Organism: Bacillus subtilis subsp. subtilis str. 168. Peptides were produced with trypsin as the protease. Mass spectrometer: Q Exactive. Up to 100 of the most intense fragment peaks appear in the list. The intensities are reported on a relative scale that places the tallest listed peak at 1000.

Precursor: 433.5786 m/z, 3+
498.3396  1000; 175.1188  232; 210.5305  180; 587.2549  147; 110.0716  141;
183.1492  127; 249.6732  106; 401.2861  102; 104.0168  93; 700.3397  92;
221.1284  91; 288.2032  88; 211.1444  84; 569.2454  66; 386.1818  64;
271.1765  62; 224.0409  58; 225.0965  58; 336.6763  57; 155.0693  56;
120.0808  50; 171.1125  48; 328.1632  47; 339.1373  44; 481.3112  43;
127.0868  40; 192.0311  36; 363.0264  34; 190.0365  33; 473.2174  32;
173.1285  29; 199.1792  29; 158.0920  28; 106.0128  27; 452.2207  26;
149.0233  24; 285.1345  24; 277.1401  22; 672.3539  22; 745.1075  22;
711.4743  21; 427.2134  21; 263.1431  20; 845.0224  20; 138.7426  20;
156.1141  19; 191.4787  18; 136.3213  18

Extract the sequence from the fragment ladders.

With a charge of 3+, the precursor at m/z 433.5786 amounts to 1297.714 Da as a neutral molecule.

Take water plus a proton (19.018) as the start and read the y series from the C-terminus:
y1 175.1188: +156.1010 = R
y2 288.2032: +113.0844 = L/I
y3 401.2861: +113.0829 = L/I
y4 498.3396: +97.0535 = P
Taking the last y ion from MH+ leaves 800.38 = a gap that this step does not resolve

b ions read from the N-terminal end; the starting point is a proton (1.007):
b? 386.1818: +385.1745 = a gap that this step does not resolve
b? 473.2174: +87.0356 = S
b? 587.2549: +114.0375 = N
b? 700.3397: +113.0848 = L/I

Across the two ladders, b 700.3397 to the complement of y 498.3396: 101.05 = T

Partial sequence: <385.1745>SNLTPLLR. Each L may be isoleucine.

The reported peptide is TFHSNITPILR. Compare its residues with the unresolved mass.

- TFH: calculated 385.175, observed 385.1745
Total: 1297.714 Da calculated, 1297.714 Da from the precursor.

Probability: 0.99
Annotation: Imm-H = 110.0716, Imm-F = 120.0808, y1-NH3 = 158.0920, y1 = 175.1188, int. PI-CO = 183.1492, int. PI = 211.1444, a2 = 221.1284, int. HS = 225.0965, y4^2 = 249.6732, y2-NH3 = 271.1765, int. FH = 285.1345, y2 = 288.2032, b3 = 386.1818, y3 = 401.2861, b4 = 473.2174, y4-NH3 = 481.3112, y4 = 498.3396, b5-H2O = 569.2454, b5 = 587.2549, b6 = 700.3397